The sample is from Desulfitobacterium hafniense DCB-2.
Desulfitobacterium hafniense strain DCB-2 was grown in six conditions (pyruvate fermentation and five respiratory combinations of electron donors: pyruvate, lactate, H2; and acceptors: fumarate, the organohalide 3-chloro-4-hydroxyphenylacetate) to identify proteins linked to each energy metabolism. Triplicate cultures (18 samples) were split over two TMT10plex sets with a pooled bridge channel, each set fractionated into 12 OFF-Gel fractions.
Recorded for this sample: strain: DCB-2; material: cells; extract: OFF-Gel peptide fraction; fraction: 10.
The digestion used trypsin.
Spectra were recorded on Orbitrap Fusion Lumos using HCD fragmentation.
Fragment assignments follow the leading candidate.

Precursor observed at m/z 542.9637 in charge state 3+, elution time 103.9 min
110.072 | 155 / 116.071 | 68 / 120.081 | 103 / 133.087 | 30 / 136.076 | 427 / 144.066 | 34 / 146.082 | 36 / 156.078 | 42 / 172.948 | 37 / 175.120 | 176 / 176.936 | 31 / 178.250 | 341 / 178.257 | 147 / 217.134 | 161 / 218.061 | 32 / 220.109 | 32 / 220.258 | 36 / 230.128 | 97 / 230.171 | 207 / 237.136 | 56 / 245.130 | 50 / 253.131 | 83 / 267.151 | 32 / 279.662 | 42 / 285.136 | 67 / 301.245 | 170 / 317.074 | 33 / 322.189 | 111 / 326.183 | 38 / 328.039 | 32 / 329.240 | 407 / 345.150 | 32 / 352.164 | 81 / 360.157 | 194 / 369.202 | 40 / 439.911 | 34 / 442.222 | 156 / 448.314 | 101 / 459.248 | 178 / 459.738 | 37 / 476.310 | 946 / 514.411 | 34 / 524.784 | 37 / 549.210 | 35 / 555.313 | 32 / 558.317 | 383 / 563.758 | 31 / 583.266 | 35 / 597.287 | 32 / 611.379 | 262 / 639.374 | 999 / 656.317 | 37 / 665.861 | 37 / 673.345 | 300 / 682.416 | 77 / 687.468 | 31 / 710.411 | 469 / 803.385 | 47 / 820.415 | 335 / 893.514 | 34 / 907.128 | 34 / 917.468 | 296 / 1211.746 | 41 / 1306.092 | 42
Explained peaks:
175.120	y1
322.189	y2
459.248	y3
230.128	y3++
558.317	y4
279.662	y4++
673.345	y5
820.415	y6
917.468	y7
329.240	b1
476.310	b2
639.374	b3
710.411	b4
442.222	y3-NH3
656.317	y5-NH3
803.385	y6-NH3
301.245	a1
448.314	a2
611.379	a3
682.416	a4
217.134	internal PF-CO
237.136	internal VH
245.130	internal PF
285.136	internal HF
352.164	internal DVH
360.157	internal PFD
110.072	imm(H)
120.081	imm(F)
136.076	imm(Y)
230.171	tag ion
Rank 1: (+229.16)-VFYAPFDVHFR, 0.99
Chemical formula: C78[13C]4H112N17[15N]O17
Monoisotopic mass: 1625.8557 Da
Explained intensity: 81%
Bonds covered: 10 of 10
Species: Desulfitobacterium hafniense
Stretches of unproven order: none